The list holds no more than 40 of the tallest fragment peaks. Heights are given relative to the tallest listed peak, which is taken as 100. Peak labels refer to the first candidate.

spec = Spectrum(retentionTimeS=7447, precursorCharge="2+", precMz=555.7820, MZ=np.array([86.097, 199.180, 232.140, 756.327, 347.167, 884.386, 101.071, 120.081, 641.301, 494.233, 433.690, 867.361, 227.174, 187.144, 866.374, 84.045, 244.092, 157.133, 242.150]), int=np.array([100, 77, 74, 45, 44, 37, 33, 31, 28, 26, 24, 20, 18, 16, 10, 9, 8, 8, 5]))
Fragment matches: 232.140 (y2) | 347.167 (y3) | 494.233 (y4) | 641.301 (y5) | 756.327 (y6) | 884.386 (y7) | 227.174 (b2) | 866.374 (y7-H2O) | 867.361 (y7-NH3) | 433.690 (y7-H2O²⁺) | 199.180 (a2) | 242.150 (int(LQ)) | 244.092 (int(QD)) | 84.045 (Imm-Q-NH3) | 86.097 (Imm-L/I) | 101.071 (Imm-Q) | 120.081 (Imm-F)
ID: LLQDFFN(deam)GR (confident)
Mods: deamidation on N7
Chemical formula: C51H75N13O15
Matched intensity: 96%
Bonds covered: 6 of 8
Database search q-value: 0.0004
Protein: Heat shock 70 kDa protein 1A (HSPA1A, P0DMV8)
Residues: 349-357
Taxon: Homo sapiens
Stretches of unproven order: G8-R9

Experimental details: Source species: Homo sapiens. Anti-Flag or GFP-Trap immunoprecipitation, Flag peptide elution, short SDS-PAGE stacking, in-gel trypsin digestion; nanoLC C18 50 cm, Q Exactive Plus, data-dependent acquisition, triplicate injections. Conditions of this sample: strain: MiaPaCa-2; material: cell lysate immunoprecipitate; treatment: glucose starvation; time: 24 h; extract: anti-GFP immunoprecipitation (GFP-Trap). The digestion used trypsin. Fragmentation: HCD; instrument: Q Exactive Plus.